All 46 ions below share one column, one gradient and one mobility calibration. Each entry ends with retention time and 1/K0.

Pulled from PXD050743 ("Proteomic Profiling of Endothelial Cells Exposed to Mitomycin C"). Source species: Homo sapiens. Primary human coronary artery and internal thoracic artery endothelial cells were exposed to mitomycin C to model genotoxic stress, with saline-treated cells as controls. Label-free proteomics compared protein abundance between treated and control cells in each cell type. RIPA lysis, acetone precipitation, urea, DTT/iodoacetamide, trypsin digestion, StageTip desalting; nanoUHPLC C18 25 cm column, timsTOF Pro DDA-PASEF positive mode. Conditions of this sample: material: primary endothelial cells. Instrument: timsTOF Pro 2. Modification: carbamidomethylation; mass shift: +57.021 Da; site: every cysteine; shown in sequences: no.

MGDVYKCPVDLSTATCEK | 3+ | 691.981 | 27.7 min | 0.877
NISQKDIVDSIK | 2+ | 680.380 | 24.3 min | 1.032
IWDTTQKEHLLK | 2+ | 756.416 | 19.7 min | 1.044
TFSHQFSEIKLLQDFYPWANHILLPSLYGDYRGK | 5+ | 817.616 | 62.1 min | 1.048
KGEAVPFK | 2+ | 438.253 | 11.8 min | 0.837
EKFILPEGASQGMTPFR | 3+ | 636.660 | 42.7 min | 0.858
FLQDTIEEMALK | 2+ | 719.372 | 49.1 min | 1.001
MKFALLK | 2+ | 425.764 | 29.9 min | 0.787
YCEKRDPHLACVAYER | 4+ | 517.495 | 13.1 min | 0.816
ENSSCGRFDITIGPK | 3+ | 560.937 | 27.9 min | 0.794
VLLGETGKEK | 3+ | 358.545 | 11.2 min | 0.726
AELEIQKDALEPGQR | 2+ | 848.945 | 24.4 min | 1.097
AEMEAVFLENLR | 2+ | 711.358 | 51.2 min | 0.986
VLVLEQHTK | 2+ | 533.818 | 14.6 min | 0.893
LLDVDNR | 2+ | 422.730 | 15.5 min | 0.800
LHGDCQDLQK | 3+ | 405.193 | 7.2 min | 0.723
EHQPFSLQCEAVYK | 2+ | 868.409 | 27.6 min | 1.068
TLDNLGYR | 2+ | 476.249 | 18.2 min | 0.824
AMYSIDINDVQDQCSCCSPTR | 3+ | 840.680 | 34.1 min | 0.924
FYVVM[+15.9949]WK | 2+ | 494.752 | 37.5 min | 0.817
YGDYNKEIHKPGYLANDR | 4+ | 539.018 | 15.0 min | 0.852
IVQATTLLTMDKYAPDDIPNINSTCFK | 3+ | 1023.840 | 54.9 min | 1.061
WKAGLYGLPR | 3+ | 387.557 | 30.4 min | 0.772
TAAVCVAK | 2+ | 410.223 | 9.1 min | 0.742
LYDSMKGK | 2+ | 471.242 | 7.9 min | 0.812
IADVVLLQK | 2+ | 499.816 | 32.3 min | 0.861
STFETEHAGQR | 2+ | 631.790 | 7.5 min | 0.908
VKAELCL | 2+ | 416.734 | 27.3 min | 0.769
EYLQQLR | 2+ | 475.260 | 16.9 min | 0.848
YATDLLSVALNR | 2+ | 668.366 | 49.6 min | 0.976
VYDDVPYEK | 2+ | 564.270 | 16.6 min | 0.900
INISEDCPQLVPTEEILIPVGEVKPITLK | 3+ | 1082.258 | 60.2 min | 1.099
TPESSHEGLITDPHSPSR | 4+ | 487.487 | 13.0 min | 0.834
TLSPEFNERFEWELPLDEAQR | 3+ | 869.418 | 55.0 min | 0.952
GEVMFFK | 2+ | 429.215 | 33.4 min | 0.770
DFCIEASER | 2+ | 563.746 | 21.5 min | 0.879
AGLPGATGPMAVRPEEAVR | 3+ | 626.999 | 29.9 min | 0.929
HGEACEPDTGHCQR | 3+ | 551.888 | 5.7 min | 0.841
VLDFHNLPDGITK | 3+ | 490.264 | 38.8 min | 0.767
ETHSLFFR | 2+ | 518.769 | 25.2 min | 0.863
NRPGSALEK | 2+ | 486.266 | 6.5 min | 0.809
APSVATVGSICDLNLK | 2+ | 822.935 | 42.1 min | 1.087
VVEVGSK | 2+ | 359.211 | 7.5 min | 0.712
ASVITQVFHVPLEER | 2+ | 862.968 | 50.5 min | 1.157
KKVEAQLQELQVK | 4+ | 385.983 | 18.0 min | 0.744
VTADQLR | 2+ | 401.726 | 10.0 min | 0.773